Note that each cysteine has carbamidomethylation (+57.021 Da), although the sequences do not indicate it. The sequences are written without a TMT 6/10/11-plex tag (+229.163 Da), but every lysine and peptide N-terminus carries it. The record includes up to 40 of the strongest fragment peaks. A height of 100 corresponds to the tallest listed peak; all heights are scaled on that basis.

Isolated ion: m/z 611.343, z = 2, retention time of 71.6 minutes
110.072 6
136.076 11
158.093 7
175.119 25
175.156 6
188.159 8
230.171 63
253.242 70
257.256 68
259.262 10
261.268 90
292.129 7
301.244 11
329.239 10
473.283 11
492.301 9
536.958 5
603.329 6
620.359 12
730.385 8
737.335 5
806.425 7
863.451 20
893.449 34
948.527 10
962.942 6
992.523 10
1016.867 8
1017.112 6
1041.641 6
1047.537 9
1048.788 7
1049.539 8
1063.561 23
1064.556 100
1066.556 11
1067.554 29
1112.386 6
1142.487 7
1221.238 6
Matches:
* VYQEGGLAR (0.99)
Formula: C51[13C]4H89N14[15N]O16
Calculated mass: 1220.6716 Da
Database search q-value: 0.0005
Source protein: Solute carrier family 25 (Mitochondrial dicarboxylate transporter), member 10 (MGAL_10B061948, A0A8B6BRX3)
Residues: 152-160
Neutral mass: 1220.671 Da
Residues whose order the peaks leave open: L7-A8
Explained peaks:
136.076  imm(Y)
158.093  y1-17
175.119  y1
230.171  tag ion
301.244  a1
329.239  b1
473.283  y5
492.301  b2
603.329  b3-17
620.359  b3
730.385  y7
806.425  b5
863.451  b6
893.449  y8

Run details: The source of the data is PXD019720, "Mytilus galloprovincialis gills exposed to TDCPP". Taxonomy: Mytilus galloprovincialis. Recorded for this sample: run type: fraction series; material: gills; mixed conditions: control, solvent control (acetone) and TDCPP 10 µg/L at 7 and 28 days; extract: high pH reversed-phase peptide fraction; fraction: fraction 3. Digestion was done with trypsin. The instrument in this experiment was LTQ Orbitrap Elite.